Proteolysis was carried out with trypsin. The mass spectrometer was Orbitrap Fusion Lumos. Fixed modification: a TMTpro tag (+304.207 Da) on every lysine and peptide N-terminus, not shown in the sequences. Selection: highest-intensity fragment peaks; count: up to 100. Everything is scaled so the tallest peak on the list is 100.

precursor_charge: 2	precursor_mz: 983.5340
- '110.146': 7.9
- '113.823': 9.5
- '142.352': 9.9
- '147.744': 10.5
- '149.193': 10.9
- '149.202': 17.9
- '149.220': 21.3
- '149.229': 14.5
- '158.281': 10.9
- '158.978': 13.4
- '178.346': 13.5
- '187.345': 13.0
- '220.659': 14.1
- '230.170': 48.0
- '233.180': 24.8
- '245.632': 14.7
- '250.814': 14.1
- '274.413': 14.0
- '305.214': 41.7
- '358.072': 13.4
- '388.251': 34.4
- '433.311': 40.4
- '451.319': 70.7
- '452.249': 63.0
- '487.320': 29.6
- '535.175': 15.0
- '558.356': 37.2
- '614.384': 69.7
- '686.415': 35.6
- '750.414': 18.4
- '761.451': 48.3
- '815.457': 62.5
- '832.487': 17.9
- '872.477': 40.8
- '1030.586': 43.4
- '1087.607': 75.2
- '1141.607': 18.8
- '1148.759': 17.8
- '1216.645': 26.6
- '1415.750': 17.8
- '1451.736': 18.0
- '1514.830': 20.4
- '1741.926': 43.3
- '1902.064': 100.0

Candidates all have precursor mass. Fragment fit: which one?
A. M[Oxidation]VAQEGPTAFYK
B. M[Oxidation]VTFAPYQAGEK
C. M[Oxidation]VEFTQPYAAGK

Answer A: M[Oxidation]VAQEGPTAFYK.

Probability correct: 0.99
Assignments: y1+ (451.319); y2+ (614.384); y3+ (761.451); y4+ (832.487); y6+ (1030.586); y7+ (1087.607); y8+ (1216.645); y10+ (1415.750); y11+ (1514.830); b1+ (452.249); b4+ (750.414); y1-H2O+ (433.311); y4-NH3+ (815.457); b2-CH4SO+ (487.320); b3-CH4SO+ (558.356); b4-CH4SO+ (686.415); b6-CH4SO+ (872.477); cleaved tag (305.214)